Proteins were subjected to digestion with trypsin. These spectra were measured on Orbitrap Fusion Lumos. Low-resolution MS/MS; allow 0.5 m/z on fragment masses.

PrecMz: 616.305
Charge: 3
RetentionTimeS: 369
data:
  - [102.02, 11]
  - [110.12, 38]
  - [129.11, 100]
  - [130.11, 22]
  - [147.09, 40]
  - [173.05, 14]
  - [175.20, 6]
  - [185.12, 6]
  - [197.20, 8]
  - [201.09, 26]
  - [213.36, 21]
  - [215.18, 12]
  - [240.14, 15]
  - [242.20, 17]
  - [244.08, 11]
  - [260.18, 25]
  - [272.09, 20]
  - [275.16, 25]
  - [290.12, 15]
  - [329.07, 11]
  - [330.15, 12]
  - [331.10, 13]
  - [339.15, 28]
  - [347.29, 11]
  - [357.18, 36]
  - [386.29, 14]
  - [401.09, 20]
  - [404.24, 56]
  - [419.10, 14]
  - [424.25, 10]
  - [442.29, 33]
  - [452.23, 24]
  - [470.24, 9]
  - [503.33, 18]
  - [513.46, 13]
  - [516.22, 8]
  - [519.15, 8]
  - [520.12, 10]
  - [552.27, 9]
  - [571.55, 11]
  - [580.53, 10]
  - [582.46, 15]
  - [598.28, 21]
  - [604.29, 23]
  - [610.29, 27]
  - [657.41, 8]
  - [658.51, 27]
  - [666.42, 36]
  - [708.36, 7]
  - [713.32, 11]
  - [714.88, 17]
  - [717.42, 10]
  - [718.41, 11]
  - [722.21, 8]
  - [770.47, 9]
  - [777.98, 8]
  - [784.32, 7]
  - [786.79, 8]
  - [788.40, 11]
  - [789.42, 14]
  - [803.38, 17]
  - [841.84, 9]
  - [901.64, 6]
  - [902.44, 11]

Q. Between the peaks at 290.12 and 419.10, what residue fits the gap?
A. The separation is 128.98, consistent with glutamate (E) at residue mass 129.04.

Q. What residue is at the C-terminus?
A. K, lysine.

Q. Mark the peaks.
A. {"y1 +K": 147.09, "y2 +K": 275.16, "y3 +E": 404.24, "y4++ +D": 260.18, "y5 +F": 666.42, "y6 +H": 803.38, "y11++": 658.51, "y12++ +I": 714.88, "b2 +EC(cam)": 290.12, "b3 +E": 419.10, "b7": 902.44, "b12++": 722.21, "b13++ +E": 786.79, "y1-H2O": 129.11, "b2-H2O": 272.09, "b3-H2O": 401.09, "b10-H2O++": 582.46, "b12-H2O++": 713.32, "b13-H2O++": 777.98, "b14-H2O++": 841.84, "a1": 102.02, "prec-H2O+++": 610.29, "imm. H": 110.12}

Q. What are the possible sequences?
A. EC(cam)EIKLEAAHFDEKK
Posterior probability: 99%
Lower-ranked matches: n/a

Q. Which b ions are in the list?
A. b2, b3, b7, b12 and b13.

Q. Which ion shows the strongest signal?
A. That's y1-H2O at m/z 129.11, in other words the last residue (K), charge 1+ after loss of water.